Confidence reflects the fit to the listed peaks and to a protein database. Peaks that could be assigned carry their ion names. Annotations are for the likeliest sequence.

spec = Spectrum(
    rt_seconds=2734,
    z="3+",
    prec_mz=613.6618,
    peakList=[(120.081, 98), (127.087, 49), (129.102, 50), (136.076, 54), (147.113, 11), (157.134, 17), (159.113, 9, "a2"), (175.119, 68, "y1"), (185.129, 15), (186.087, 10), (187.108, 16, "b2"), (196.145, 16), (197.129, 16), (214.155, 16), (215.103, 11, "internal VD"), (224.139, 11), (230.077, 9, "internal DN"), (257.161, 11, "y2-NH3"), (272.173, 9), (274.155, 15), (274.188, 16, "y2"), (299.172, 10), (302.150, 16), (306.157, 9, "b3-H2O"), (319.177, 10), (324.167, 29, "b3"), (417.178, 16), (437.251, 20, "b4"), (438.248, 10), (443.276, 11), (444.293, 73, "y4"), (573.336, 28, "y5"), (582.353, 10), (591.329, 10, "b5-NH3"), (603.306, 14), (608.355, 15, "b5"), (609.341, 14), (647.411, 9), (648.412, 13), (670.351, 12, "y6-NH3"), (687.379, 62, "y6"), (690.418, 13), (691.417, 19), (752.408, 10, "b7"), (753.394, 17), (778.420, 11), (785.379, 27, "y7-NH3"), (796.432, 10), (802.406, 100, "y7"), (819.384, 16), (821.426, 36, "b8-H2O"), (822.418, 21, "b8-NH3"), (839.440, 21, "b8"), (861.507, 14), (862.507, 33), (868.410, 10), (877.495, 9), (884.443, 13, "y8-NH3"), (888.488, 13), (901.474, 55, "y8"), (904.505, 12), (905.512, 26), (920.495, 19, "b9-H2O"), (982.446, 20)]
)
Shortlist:
* VSHLK(carb)SGSVVDNEGLVR (confidence 90%)
Calculated monoisotopic mass: 1837.9646 Da; Mass error: -0.6 ppm; Share of listed intensity explained: 49%; Taxon: Salpingoeca rosetta

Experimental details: Proteolytic enzyme: trypsin.